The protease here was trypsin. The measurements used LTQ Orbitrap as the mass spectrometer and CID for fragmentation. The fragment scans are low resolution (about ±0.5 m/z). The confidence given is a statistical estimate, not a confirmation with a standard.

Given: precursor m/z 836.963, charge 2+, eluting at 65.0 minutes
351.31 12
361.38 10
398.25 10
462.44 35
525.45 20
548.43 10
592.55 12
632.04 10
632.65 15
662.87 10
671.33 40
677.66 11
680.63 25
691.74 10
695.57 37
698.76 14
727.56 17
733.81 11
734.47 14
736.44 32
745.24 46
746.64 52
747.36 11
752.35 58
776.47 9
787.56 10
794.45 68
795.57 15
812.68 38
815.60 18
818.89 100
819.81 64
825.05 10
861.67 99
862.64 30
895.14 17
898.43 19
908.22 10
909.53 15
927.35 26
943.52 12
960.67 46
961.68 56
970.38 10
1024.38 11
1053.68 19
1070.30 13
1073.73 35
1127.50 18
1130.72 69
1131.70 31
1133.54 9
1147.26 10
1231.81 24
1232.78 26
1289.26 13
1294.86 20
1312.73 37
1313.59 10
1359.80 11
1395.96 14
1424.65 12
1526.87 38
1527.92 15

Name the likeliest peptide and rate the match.
LAEAGTGLVDNGLTTIK
ID confidence: 0.99
Other possibilities: none in contention

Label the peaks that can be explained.
y3	361.38
y4	462.44
y6	632.65
y7	746.64
y8	861.67
y9	960.67
y10	1073.73
y11	1130.72
y12	1231.81
y14	1359.80
y14^2+	680.63
y15^2+	745.24
b9	812.68
b14	1312.73
b16	1526.87
b6-18	525.45
b8-18	695.57
b10-18	909.53
b14-18	1294.86
y8 isotope	862.64
y11 isotope	1131.70
b14 isotope	1313.59
b16 isotope	1527.92

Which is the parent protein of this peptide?
Putative nitrogen fixation protein (GGE66_006764, A0A7W7E482, Rhizobium leguminosarum), residues 137 to 153.

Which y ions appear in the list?
y3, y4, y6, y7, y8, y9, y10, y11, y12, y14 and y15.

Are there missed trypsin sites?
Missed cleavages: none.